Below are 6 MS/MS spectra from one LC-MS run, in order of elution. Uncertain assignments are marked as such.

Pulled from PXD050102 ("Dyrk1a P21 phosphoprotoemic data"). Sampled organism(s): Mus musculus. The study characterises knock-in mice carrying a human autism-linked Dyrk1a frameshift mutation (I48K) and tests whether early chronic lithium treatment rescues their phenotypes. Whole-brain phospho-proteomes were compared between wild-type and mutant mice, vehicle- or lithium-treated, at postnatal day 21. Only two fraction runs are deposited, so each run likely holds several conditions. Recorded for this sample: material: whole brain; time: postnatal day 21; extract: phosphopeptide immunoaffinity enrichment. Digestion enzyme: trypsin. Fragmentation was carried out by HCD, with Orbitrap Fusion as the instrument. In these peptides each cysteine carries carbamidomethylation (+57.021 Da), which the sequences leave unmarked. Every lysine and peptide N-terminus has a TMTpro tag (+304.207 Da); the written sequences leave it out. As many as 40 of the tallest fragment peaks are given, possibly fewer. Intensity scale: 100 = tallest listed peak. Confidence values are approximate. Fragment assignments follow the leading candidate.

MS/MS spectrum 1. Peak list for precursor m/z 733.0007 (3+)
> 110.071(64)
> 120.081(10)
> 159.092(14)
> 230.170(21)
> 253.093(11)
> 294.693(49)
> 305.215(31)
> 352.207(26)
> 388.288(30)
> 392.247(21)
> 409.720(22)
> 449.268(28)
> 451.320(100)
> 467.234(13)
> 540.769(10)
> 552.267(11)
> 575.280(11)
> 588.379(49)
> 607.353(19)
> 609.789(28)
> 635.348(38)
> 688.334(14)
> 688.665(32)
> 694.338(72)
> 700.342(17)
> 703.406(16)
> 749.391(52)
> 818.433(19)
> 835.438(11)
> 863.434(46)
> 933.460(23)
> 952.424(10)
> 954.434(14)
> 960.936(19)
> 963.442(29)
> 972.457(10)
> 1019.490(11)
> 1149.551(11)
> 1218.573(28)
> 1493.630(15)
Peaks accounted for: H immonium (110.07), F immonium (120.08), W immonium (159.09), int. DH (253.09), y(2)(2+) (294.69), intact tag (305.22), y(3)(2+) (352.21), b(1) (392.25), y(4)(2+) (409.72), b(2) (449.27), y(1) (451.32), y(5)(2+) (467.23), y(6)(2+) (540.77), y(7)-98(2+) (575.28), y(2) (588.38), a(3) (607.35), b(3) (635.35), precursor-98(3+) (700.34), y(3) (703.41), b(4) (749.39), y(4) (818.43), a(5) (835.44), b(5) (863.43), y(5) (933.46), b(7)-98 (1019.49), y(7)-98 (1149.55)
Peptide matches:
  SGWNNSS(ph)FDDDHK | firm, 98%
PTMs: phosphorylation on S7
Chemical formula: C79[13C]14H136N21[15N]4O34P
Cleavages seen: 11 of 12
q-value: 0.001
Specificity: one end was not made by the enzyme

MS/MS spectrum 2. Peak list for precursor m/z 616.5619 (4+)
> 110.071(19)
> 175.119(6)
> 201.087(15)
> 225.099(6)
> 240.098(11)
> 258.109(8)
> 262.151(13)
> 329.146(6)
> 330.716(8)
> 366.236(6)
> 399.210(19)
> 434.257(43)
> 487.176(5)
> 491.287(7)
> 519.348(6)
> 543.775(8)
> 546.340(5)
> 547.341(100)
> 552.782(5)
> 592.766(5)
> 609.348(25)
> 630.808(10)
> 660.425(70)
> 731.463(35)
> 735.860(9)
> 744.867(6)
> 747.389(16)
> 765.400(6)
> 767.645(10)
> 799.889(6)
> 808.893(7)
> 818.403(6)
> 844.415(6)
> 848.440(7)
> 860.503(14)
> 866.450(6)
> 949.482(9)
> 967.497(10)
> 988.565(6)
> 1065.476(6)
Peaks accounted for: H immonium (110.07), y(1) (175.12), int. AE (201.09), int. SH (225.10), int. EQ-18 (240.10), int. EQ (258.11), y(2) (262.15), int. AEQ (329.15), y(3) (399.21), b(1) (434.26), a(2) (519.35), b(2) (547.34), y(10)-98(2+) (552.78), y(10)-18(2+) (592.77), y(5) (609.35), b(3) (660.43), b(4) (731.46), y(7)-18 (765.40), b(5) (860.50), y(8)-98 (866.45), y(9)-98 (967.50), b(6) (988.57), y(9) (1065.48)
Peptide matches:
  Q(deam)LLAEQVSSHTT(ph)SSPLHSR | good, 90%
PTMs: deamidation on Q1 and phosphorylation on T12
Chemical formula: C95[13C]7H169N28[15N]2O38P
Cleavages seen: 11 of 18

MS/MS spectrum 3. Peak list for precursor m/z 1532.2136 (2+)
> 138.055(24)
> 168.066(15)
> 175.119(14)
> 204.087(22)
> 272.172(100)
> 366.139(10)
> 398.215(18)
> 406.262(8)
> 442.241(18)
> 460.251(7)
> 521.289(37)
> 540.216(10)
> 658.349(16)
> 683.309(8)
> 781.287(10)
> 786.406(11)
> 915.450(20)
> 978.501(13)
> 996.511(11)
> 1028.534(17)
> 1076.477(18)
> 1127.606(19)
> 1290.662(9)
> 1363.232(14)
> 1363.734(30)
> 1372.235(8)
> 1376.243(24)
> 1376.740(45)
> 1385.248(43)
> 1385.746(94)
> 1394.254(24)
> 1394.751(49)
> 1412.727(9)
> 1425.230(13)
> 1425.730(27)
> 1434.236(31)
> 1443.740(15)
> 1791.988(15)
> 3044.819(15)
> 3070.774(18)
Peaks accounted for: y(1) (175.12), y(2) (272.17), b(1) (406.26), y(4)-98 (442.24), b(2) (521.29), y(4) (540.22), b(3) (658.35), y(7)-98 (781.29), b(5) (786.41), b(6) (915.45), b(7) (1028.53), y(10)-98 (1076.48), b(8) (1127.61), b(9) (1290.66), b(11)-98 (1791.99)
Peptide matches:
  TDHGAEIVYKS(ph)PVVS(ph)GDTS(ph)PR | good, 95%
PTMs: phosphorylation on S11, phosphorylation on S15 and phosphorylation on S19
Chemical formula: C111[13C]14H204N29[15N]4O49P3
Cleavages seen: 11 of 20
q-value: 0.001

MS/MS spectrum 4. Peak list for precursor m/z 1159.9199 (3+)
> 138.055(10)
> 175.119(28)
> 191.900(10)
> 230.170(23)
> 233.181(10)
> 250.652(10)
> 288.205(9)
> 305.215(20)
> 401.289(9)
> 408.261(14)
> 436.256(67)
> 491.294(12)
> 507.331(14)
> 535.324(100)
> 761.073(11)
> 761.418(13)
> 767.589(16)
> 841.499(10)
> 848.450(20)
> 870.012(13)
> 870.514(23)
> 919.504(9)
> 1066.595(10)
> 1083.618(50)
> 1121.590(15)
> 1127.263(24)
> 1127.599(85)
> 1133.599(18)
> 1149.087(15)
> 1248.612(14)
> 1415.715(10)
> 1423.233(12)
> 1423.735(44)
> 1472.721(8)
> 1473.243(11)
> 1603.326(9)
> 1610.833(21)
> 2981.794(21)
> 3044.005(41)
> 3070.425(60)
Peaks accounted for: y(1) (175.12), y(2) (288.21), intact tag (305.22), y(3) (401.29), a(1) (408.26), b(1) (436.26), a(2) (507.33), b(2) (535.32), b(4) (761.42), y(12)-98(2+) (841.50), b(5) (848.45), y(13)-98(2+) (870.01), y(13)-98(2+) M+1 (870.51), y(9)-17 (1066.60), y(9) (1083.62), precursor-98(3+) (1127.26), precursor-98(3+) M+1 (1127.60), b(16)-98(2+) (1149.09), b(9) (1248.61), y(23)-98(2+) (1423.23), b(24)-98(2+) (1603.33)
Peptide matches:
  MVPESPTSDYTEGPKS(ph)PSQQEILLR | firm, 99%
PTMs: phosphorylation on S16
Chemical formula: C136[13C]14H244N33[15N]4O52PS
Cleavages seen: 9 of 24
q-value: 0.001
Specificity: one end was not made by the enzyme

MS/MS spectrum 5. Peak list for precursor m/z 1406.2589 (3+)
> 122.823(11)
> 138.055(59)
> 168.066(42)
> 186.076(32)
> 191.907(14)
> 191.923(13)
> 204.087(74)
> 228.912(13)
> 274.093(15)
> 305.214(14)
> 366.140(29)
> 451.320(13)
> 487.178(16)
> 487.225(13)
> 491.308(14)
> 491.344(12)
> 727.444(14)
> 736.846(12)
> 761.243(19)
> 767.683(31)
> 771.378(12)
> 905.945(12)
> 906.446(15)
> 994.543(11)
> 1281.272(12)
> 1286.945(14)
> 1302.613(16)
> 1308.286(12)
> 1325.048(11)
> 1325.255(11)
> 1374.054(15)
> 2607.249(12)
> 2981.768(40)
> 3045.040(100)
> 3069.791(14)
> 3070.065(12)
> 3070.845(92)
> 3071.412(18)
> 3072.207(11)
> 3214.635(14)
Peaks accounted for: no ion series assigned
Peptide matches: no reliable match

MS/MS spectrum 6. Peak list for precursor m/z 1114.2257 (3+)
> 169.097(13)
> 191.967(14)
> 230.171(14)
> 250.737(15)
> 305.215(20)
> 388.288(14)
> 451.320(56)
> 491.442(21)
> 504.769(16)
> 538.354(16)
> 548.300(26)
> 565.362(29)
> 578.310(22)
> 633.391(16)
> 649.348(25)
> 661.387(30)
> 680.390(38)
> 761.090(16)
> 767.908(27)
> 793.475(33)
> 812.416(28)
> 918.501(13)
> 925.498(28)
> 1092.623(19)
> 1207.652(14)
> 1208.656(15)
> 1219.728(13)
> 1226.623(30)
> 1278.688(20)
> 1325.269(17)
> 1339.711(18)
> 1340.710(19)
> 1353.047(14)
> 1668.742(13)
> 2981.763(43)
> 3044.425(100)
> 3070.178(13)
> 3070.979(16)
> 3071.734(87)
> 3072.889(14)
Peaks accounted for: intact tag (305.22), y(1) (451.32), y(2) (565.36), b(3) (578.31), b(4) (649.35), y(3) (680.39), y(4) (793.48), b(5) (812.42), b(6) (925.50), y(7) (1092.62), y(8) (1207.65), y(8) M+1 (1208.66), b(9) (1226.62), y(9) (1278.69), b(10) (1339.71), b(10) M+1 (1340.71)
Peptide matches:
  TGN(deam)AYLTAELSTPDGS(ph)VADGEILDNK | good, 90%
PTMs: deamidation on N3 and phosphorylation on S16
Chemical formula: C128[13C]14H229N30[15N]4O55P
Cleavages seen: 13 of 25